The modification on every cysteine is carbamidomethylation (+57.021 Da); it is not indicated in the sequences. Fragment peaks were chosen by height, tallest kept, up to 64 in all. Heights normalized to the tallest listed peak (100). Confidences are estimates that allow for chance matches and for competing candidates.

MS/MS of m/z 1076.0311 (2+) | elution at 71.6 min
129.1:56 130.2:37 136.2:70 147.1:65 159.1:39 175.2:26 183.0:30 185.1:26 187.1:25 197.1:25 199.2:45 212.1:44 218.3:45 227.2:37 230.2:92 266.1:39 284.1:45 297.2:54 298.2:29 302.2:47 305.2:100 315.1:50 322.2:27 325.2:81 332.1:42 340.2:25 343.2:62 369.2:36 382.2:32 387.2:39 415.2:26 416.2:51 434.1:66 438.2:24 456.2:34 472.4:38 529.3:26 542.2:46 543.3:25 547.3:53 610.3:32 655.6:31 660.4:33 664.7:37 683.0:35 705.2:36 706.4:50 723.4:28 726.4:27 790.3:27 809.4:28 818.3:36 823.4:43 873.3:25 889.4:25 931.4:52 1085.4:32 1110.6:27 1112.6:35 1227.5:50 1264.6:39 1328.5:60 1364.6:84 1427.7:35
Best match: AGTLIM[Oxidation]ALHDSSDYLLESAK
Chance of being right: 0.99
Mass error: -4.1 ppm; Intensity explained: 44%; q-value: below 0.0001; From protein: Ceramide synthase 2 (CERS2, Q96G23); Species: Homo sapiens; Measured neutral mass: 2150.048 Da
What each peak is: 305.2 = y3, 230.2 = b3, 1364.6 = y12, 325.2 = b4-H2O, 136.2 = imm(Y), 434.1 = y4, 147.1 = y1, 343.2 = b4, 1328.5 = b13, 129.1 = b2, 547.3 = y5, 315.1 = a4, 1227.5 = y11, 212.1 = b3-H2O, 823.4 = y7, 1112.6 = y10, 683.0 = y12++, 456.2 = b5, 660.4 = y6, 529.3 = y5-H2O, 438.2 = b5-H2O

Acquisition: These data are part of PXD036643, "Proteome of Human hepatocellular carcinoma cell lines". The sample comes from Homo sapiens. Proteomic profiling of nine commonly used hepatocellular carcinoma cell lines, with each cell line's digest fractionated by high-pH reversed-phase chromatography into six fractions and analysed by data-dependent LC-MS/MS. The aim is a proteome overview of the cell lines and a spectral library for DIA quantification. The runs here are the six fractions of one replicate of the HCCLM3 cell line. The sample: run type: fraction series; strain: HCCLM3; material: cultured cells; health: hepatocellular carcinoma; medium: DMEM with 10% fetal bovine serum; extract: whole-cell lysate tryptic peptides, high-pH reversed-phase fractionated; fraction: 6. Proteins were cut into peptides with trypsin. The mass spectrometer used was Q Exactive HF, with HCD as the fragmentation method. Fragment tolerance: 0.5 m/z.